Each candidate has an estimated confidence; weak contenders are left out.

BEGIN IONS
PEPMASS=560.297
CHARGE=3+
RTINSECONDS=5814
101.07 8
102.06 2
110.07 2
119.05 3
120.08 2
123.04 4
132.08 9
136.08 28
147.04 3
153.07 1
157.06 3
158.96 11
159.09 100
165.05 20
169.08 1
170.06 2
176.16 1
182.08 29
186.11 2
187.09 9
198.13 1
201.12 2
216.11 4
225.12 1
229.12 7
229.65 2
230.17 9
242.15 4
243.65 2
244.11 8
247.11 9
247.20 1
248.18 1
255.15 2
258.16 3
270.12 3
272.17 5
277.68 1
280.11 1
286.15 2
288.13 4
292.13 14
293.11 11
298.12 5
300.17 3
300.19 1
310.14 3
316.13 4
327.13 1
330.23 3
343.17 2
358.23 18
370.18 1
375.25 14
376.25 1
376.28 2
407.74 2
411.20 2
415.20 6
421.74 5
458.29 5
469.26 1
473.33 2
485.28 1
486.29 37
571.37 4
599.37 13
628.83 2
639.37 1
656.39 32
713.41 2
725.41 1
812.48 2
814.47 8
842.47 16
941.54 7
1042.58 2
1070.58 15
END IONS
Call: [TMT6plex]-QQLGWVEWLQY (prob. 99%)
Chemical formula: C78[13C]4H116N17[15N]O20
Monoisotopic mass: 1677.8718 Da
Matched intensity: 75%
Cleavages seen: 9 of 10
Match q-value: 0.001
Specificity: one end was not made by the enzyme
Peak labels: immonium W (159.09); b2 (486.29); b4 (656.39); y1 (182.08); immonium Y (136.08); b1 (358.23); b5 (842.47); b7 (1070.58); y2-H2O (292.13); b3 (599.37); y2-NH3 (293.11); whole tag (230.17); a5 (814.47); int GW (244.11); immonium Q (101.07); b6 (941.54); int VE (229.12); int WVE (415.20); int WL-CO (272.17); int EW-H2O (298.12); a2 (458.29); int GW-CO (216.11); int QL (242.15); int EW (316.13); int EW-CO (288.13); a3 (571.37); a1 (330.23); int WL (300.17); y2 (310.14); int WV-CO (258.16); immonium E (102.06); int WV (286.15); int VE-CO (201.12); int GWV (343.17); a7 (1042.58); b2-NH3 (469.26); b4-NH3 (639.37)

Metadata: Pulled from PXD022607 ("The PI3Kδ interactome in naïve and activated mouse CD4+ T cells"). The sample under study is from Mus musculus. Sample conditions: material: CD4+ T cell blasts; extract: streptavidin affinity purification; mixed: p110δ-AviTag vs control pull-down, unstimulated vs TCR-stimulated. Digestion enzyme: trypsin. Spectra from Q Exactive Plus, fragmentation method HCD.